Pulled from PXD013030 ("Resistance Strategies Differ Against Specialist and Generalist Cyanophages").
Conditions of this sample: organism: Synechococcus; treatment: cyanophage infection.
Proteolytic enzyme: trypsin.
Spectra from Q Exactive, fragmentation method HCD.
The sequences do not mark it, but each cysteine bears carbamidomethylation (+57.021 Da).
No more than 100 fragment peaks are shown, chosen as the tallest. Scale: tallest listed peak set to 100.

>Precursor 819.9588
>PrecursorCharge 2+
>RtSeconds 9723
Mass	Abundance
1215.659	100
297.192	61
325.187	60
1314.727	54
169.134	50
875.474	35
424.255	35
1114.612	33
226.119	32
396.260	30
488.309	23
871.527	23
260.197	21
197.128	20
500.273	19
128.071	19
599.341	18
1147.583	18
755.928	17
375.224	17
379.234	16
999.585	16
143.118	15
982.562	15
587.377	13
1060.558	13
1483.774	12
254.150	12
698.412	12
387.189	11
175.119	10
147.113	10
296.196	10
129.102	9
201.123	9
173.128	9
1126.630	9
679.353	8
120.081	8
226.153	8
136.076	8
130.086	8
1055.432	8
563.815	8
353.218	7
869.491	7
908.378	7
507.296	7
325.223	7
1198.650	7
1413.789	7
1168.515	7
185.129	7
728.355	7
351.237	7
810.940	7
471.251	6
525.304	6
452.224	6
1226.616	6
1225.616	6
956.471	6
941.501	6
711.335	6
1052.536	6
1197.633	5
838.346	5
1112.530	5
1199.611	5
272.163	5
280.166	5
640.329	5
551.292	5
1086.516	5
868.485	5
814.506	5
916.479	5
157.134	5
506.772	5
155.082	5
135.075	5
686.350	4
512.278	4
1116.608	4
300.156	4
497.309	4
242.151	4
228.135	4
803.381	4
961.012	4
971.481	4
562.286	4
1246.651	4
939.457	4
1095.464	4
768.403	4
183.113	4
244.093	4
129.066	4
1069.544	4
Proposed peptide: no confident match